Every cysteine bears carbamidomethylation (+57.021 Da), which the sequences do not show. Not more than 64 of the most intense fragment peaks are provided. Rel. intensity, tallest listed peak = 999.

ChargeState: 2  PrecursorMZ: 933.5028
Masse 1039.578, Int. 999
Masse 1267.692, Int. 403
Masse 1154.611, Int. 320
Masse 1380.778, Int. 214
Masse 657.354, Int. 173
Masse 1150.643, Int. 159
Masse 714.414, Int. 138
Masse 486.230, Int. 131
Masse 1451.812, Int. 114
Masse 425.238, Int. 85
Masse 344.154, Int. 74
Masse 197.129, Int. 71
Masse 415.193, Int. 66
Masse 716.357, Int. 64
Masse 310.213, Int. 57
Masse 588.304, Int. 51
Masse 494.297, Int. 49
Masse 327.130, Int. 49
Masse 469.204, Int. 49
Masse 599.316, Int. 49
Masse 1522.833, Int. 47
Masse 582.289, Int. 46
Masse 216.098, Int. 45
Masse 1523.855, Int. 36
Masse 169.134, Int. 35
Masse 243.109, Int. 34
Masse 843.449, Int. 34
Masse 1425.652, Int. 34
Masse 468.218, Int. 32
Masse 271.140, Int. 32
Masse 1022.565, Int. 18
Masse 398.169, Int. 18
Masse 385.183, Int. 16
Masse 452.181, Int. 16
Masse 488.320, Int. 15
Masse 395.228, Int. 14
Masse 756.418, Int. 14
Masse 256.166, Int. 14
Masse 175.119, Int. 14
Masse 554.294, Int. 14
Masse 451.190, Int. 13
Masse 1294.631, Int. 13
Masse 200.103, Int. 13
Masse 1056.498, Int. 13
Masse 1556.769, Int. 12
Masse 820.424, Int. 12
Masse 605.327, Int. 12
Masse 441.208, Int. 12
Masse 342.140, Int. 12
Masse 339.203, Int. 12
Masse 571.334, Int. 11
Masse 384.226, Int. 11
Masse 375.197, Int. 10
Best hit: TNQAAIIDPVEPETVLR, confident
Modifications: none
Precursor error: +0.9 ppm
Protein match: hydroxyacylglutathione hydrolase (LOC113494704, A0A7E5VKU9)
Position in protein: 94-110
Organism: Trichoplusia ni
Observed mass: 1864.991 Da
Labelled peaks:
| m/z | ion |
|---|---|
| 169.134 | int PV-CO |
| 175.119 | y1+ |
| 197.129 | int PV |
| 200.103 | int QA |
| 216.098 | b2+ |
| 243.109 | int NQ |
| 256.166 | int AAI |
| 271.140 | int QAA |
| 327.130 | b3-NH3+ |
| 344.154 | b3+ |
| 384.226 | int QAAI |
| 385.183 | int NQAA |
| 398.169 | b4-NH3+ |
| 415.193 | b4+ |
| 425.238 | int IDPV |
| 468.218 | b5-H2O+ |
| 469.204 | b5-NH3+ |
| 486.230 | b5+ |
| 488.320 | y4+ |
| 582.289 | b6-NH3+ |
| 599.316 | b6+ |
| 714.414 | y6+ |
| 843.449 | y7+ |
| 1022.565 | y9-NH3+ |
| 1039.578 | y9+ |
| 1154.611 | y10+ |
| 1267.692 | y11+ |
| 1380.778 | y12+ |
| 1451.812 | y13+ |
| 1522.833 | y14+ |

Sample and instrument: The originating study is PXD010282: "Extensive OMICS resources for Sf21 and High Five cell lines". The study covers Spodoptera frugiperda and Trichoplusia ni. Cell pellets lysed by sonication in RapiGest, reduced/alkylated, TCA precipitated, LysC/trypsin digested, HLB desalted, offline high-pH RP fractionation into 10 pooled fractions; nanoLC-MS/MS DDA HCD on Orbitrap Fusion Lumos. The digesting enzyme was trypsin. Fragment peaks have been charge-reduced to 1+ wherever their charge could be determined.